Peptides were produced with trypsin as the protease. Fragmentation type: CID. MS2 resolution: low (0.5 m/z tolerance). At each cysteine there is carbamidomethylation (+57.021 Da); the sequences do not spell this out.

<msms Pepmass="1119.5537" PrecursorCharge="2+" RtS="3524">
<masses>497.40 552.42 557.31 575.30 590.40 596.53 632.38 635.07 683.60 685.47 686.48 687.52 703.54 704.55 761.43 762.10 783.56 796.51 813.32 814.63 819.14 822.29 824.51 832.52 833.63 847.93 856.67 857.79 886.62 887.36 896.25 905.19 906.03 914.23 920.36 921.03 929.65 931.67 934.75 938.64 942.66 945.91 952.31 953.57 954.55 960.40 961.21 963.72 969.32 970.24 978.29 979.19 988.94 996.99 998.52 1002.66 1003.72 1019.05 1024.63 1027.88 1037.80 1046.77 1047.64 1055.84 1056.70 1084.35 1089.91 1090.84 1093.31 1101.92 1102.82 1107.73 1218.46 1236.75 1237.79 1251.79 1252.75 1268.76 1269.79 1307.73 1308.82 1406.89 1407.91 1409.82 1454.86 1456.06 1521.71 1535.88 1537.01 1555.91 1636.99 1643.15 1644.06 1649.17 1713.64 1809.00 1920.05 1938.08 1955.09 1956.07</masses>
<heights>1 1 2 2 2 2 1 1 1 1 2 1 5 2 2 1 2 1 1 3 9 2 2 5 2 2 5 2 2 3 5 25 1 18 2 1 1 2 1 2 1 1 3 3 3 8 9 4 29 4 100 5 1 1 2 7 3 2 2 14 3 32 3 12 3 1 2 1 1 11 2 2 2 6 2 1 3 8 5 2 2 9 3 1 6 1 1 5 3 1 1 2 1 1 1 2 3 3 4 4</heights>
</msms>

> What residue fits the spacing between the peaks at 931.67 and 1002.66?
The step is 70.99; alanine (A) has residue mass 71.04 and matches it.

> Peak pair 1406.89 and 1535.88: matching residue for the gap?
Peak-to-peak difference 128.99; matches glutamate (E), residue mass 129.04.

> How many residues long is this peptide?
22 residues in total.

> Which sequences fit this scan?
ALVPSGASTGEHEAVELRDGDK, near certain, 99%

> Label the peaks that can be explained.
978.29 → y19++
1046.77 → b21++
969.32 → y19-H2O++
1027.88 → y20++
1406.89 → b15+
1268.76 → y11+
1002.66 → y9+
1454.86 → y13+
1236.75 → b13+
1535.88 → b16+
703.54 → y6+
1269.79 → y11+ isotope
832.52 → y7+
1956.07 → y19+ isotope
1955.09 → y19+
1938.08 → y19-NH3+
814.63 → y7-H2O+
953.57 → b11-NH3+
1003.72 → y9+ isotope
1920.05 → b19+
1407.91 → b15+ isotope
1537.01 → b16+ isotope
1237.79 → b13+ isotope
931.67 → y8+
833.63 → y7+ isotope
704.55 → y6+ isotope

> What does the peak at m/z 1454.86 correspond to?
Identity of m/z 1454.86: y13+ - the last 13 residues (GEHEAVELRDGDK), charge 1+.

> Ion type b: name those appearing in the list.
b13, b15, b16, b19 and b21.

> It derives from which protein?
Enolase (eno, A6QF85), residues 35 to 56.